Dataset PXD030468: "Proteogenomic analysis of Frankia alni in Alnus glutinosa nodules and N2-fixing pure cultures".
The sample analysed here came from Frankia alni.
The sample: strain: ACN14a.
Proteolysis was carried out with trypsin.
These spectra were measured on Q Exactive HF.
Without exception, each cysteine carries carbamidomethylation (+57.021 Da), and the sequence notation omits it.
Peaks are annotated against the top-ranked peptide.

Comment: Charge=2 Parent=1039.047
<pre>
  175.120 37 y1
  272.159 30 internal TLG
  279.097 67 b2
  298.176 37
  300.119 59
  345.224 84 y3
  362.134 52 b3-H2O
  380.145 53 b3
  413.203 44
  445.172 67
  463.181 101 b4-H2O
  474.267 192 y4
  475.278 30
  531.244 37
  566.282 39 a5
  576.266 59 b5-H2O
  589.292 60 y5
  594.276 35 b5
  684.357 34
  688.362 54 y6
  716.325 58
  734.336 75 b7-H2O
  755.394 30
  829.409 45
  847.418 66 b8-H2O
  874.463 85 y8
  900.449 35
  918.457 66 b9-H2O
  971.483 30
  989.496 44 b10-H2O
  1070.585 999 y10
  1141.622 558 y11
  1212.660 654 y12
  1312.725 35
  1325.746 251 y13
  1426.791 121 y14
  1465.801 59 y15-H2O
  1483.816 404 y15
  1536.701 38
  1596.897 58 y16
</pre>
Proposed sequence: YDTTLGTLAAPVSVVDEGIR - 99%
PTMs: none; Elemental formula: C91H149N23O32; Theoretical neutral mass: 2076.0739 Da; Explained intensity: 88%; Cleavages seen: 15 of 19; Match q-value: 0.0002; Source protein: Glyceraldehyde-3-phosphate dehydrogenase A (gapA, Q0RH05); Protein positions: 49-68; Measured neutral mass: 2076.079 Da